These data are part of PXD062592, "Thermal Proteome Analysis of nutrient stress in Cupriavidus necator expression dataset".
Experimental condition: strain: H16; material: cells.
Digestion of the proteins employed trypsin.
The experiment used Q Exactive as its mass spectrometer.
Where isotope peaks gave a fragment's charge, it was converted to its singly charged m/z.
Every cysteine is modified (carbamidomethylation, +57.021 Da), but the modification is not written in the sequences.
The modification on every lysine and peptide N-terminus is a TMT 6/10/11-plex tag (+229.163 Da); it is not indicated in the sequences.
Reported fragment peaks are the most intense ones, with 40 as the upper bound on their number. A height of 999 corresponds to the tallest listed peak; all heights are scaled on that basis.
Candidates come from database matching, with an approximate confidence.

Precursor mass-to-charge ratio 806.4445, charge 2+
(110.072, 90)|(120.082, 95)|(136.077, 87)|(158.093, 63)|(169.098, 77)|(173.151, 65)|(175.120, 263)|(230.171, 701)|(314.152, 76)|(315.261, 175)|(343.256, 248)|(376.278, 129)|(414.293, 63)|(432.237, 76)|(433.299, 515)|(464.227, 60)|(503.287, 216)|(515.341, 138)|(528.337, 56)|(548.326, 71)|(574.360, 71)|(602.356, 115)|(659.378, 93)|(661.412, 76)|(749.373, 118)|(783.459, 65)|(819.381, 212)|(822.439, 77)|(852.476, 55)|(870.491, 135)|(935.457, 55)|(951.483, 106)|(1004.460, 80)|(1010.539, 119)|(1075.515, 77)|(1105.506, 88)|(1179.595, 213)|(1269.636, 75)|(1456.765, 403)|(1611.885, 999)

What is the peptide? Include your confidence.
LCVGYELDGK
Conf.: 0.99

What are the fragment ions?
136.08  immonium Y
230.17  tag ion
315.26  a1
343.26  b1
376.28  y1
433.30  y2
503.29  b2
548.33  y3
574.36  a3
602.36  b3
659.38  b4
661.41  y4
822.44  b5
951.48  b6
1010.54  y7
1179.60  b8
1269.64  y9
1611.89  p

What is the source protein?
Adenylosuccinate synthetase (purA, A0A1K0JQT4), residues 359 to 368.

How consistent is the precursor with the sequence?
The calculated value is m/z 806.4445, and the resulting error is 0.0 ppm.